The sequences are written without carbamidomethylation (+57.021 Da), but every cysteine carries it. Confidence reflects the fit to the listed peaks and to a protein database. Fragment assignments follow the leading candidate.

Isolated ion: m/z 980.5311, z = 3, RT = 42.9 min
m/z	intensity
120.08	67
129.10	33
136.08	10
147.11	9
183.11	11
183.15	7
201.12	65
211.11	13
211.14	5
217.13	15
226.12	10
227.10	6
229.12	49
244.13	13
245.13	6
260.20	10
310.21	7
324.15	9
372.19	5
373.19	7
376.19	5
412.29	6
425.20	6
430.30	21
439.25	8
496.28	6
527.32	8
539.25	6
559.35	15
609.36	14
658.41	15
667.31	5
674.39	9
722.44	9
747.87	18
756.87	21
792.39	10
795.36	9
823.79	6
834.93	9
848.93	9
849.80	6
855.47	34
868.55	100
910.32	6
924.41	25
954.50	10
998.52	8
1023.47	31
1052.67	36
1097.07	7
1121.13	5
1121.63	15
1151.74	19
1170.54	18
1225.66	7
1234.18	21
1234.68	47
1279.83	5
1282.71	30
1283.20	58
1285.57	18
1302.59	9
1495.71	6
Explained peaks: y1 = 147.11 | y2 = 260.20 | y4 = 430.30 | y5 = 559.35 | y6 = 658.41 | y8 = 868.55 | y10 = 1052.67 | y11 = 1151.74 | y12 = 1279.83 | y20²⁺ = 1121.13 | y22²⁺ = 1234.18 | y23²⁺ = 1282.71 | y23³⁺ = 855.47 | b2 = 229.12 | b3 = 376.19 | b10 = 1170.54 | y1-H2O = 129.10 | y4-H2O = 412.29 | y22-NH3²⁺ = 1225.66 | b2-H2O = 211.11 | a2 = 201.12 | LP-CO internal = 183.15 | LP internal = 211.14 | FP-CO internal = 217.13 | PE internal = 227.10 | DK internal = 244.13 | FP internal = 245.13 | PIV internal = 310.21 | PPE internal = 324.15 | PPET internal = 425.20 | PIVE internal = 439.25 | PIVEG internal = 496.28 | PPETN internal = 539.25 | PIVEGL internal = 609.36 | PPETNQ internal = 667.31 | immonium F = 120.08 | y22²⁺ isotope = 1234.68 | y23²⁺ isotope = 1283.20
Sequences that fit:
- EVFPPETNQQEVFDKVALPIVEGLIK: very high, 99%
Precursor mass error: +0.8 ppm; Explained intensity: 73%; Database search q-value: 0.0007; Neutral mass: 2938.571 Da

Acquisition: Proteolysis was carried out with trypsin. MS instrument: Orbitrap Fusion.